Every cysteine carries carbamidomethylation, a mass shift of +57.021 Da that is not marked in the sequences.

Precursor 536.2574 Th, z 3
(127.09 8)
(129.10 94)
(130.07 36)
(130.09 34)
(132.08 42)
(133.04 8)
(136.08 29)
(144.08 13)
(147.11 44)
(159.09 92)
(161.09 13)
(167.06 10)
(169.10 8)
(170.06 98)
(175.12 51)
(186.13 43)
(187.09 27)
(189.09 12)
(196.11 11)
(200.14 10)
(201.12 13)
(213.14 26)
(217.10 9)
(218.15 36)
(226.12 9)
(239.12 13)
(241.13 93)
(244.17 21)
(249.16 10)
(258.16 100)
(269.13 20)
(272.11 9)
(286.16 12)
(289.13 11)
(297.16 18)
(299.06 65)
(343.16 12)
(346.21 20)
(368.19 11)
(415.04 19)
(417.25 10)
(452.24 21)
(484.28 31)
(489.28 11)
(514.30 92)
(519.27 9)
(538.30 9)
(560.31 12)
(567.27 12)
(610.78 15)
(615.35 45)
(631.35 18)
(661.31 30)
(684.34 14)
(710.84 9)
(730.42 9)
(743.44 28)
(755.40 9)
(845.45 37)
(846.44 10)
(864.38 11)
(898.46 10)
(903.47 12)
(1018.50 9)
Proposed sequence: WVTSDDCKTPAGAAK
Conf.: secure, 99%
Mods: only the fixed ones | Chemical formula: C68H107N19O24S | Monoisotopic mass: 1605.7457 Da | Precursor mass error: +2.9 ppm | Intensity explained: 47% | Bond coverage: 13 of 14 | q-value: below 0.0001 | Observed mass: 1605.750 Da
Annotated peaks:
(127.09 8) "none"
(129.10 94) "y1-H2O"
(130.07 36) "none"
(130.09 34) "y1-NH3"
(132.08 42) "none"
(133.04 8) "C(cam) immonium"
(136.08 29) "none"
(144.08 13) "none"
(147.11 44) "y1"
(159.09 92) "W immonium"
(161.09 13) "none"
(167.06 10) "none"
(169.10 8) "none"
(170.06 98) "none"
(175.12 51) "none"
(186.13 43) "none"
(187.09 27) "none"
(189.09 12) "none"
(196.11 11) "none"
(200.14 10) "y2-H2O"
(201.12 13) "y2-NH3"
(213.14 26) "none"
(217.10 9) "none"
(218.15 36) "y2"
(226.12 9) "int. PAG"
(239.12 13) "none"
(241.13 93) "none"
(244.17 21) "none"
(249.16 10) "none"
(258.16 100) "a2"
(269.13 20) "none"
(272.11 9) "none"
(286.16 12) "b2"
(289.13 11) "none"
(297.16 18) "int. PAGA"
(299.06 65) "none"
(343.16 12) "none"
(346.21 20) "y4"
(368.19 11) "int. PAGAA"
(415.04 19) "none"
(417.25 10) "y5"
(452.24 21) "y9^2"
(484.28 31) "none"
(489.28 11) "none"
(514.30 92) "y6"
(519.27 9) "none"
(538.30 9) "none"
(560.31 12) "none"
(567.27 12) "y11^2"
(610.78 15) "y12^2"
(615.35 45) "y7"
(631.35 18) "none"
(661.31 30) "y13^2"
(684.34 14) "none"
(710.84 9) "y14^2"
(730.42 9) "none"
(743.44 28) "y8"
(755.40 9) "none"
(845.45 37) "none"
(846.44 10) "none"
(864.38 11) "none"
(898.46 10) "none"
(903.47 12) "y9"
(1018.50 9) "y10"

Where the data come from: The sample was obtained from Streptomyces peucetius subsp. caesius. Cleavage enzyme: trypsin. Acquired on Q Exactive HF with HCD.